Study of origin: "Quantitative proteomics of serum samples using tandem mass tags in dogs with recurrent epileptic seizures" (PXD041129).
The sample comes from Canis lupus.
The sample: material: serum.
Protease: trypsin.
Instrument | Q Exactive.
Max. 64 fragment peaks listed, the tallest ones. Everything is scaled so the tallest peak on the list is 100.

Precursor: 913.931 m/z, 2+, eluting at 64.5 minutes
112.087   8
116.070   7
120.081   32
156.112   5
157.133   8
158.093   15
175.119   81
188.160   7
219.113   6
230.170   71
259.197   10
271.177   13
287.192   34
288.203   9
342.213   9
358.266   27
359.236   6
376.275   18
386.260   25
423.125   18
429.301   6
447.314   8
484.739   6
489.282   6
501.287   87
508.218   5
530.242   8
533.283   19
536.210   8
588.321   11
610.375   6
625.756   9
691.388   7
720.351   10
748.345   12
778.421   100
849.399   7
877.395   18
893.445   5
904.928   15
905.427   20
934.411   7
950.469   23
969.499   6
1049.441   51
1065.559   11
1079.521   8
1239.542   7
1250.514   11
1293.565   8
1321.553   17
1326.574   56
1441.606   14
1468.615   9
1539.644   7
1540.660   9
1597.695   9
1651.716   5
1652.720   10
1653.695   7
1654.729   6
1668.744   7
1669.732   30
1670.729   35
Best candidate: [TMT6plex]-GVDSC[Carbamidomethyl]EGDSGGAFALR (confidence 99%)
Modified residues: a TMT 6/10/11-plex tag on the N-terminus and carbamidomethylation on C5; Elemental formula: C72[13C]4H120N21[15N]O28S; Theoretical neutral mass: 1825.8468 Da; Residues the ladder does not order: none
What each peak is: 112.087 is immonium R-NH3 | 120.081 is immonium F | 158.093 is y1-NH3 | 175.119 is y1 | 219.113 is internal AF | 230.170 is tag ion | 259.197 is a1 | 271.177 is y2-NH3 | 287.192 is b1 | 288.203 is y2 | 342.213 is y3-NH3 | 358.266 is a2 | 359.236 is y3 | 386.260 is b2 | 489.282 is y4-NH3 | 501.287 is b3 | 588.321 is b4 | 691.388 is y7 | 720.351 is a5 | 748.345 is b5 | 778.421 is y8 | 849.399 is a6 | 877.395 is b6 | 893.445 is y9 | 904.928 is prec-H2O²⁺ | 905.427 is prec-H2O²⁺ isotope | 934.411 is b7 | 950.469 is y10 | 1049.441 is b8 | 1239.542 is y12 | 1250.514 is b11 | 1293.565 is a12 | 1321.553 is b12 | 1326.574 is y13 | 1441.606 is y14 | 1468.615 is b13 | 1540.660 is y15